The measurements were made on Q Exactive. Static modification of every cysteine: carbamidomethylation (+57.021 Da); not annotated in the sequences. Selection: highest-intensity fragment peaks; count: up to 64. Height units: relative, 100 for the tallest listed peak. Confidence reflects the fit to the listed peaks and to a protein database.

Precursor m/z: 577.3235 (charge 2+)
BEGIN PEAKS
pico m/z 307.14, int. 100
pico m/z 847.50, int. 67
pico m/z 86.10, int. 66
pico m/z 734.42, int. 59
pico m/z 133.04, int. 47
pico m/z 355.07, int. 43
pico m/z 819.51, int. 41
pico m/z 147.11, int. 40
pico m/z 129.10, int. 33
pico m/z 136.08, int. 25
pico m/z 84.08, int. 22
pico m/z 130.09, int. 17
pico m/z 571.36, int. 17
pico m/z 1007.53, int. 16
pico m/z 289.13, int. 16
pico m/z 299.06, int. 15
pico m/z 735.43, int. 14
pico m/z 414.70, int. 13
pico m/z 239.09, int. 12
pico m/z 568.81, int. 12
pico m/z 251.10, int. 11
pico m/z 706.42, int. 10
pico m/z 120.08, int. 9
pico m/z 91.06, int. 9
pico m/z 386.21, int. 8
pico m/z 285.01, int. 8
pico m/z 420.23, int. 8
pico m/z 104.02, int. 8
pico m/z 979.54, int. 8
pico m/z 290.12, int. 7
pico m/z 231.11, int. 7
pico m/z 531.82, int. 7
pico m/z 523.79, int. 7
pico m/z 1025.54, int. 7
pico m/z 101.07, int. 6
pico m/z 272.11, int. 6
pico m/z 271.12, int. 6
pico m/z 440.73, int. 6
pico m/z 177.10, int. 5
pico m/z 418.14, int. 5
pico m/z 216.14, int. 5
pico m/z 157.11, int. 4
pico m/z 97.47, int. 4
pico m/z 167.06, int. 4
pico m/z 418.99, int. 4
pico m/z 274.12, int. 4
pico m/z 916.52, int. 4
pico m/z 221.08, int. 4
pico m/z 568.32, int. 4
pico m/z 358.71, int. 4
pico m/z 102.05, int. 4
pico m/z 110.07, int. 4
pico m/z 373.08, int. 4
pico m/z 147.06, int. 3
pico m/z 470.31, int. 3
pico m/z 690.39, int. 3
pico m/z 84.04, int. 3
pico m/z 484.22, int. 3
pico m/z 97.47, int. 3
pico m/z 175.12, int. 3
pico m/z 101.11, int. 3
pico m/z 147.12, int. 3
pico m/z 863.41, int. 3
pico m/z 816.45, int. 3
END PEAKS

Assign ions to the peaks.
y1+ 147.11
y2+ 307.14
y3+ 420.23
b4+ 470.31
b5+ 571.36
b6+ 734.42
b7+ 847.50
b8+ 1007.53
y1-H2O+ 129.10
y1-NH3+ 130.09
y2-H2O+ 289.13
y2-NH3+ 290.12
b6-H2O++ 358.71
a6+ 706.42
a7+ 819.51
a8+ 979.54
precursor-H2O++ 568.32
precursor-NH3++ 568.81
internal-IC 274.12
imm. K-NH3 84.08
imm. L/I 86.10
imm. K 101.11
imm. C(cam) 133.04
imm. Y 136.08
b6+ M+1 735.43

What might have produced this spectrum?
RLLSTYICK
How sure: 99%

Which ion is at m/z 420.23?
mz=420.23; ion=y3+; description=the last 3 residues (ICK), charge 1+

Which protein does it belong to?
Exocyst complex component 7 (EXOC7, Q9UPT5), residues 543 to 551.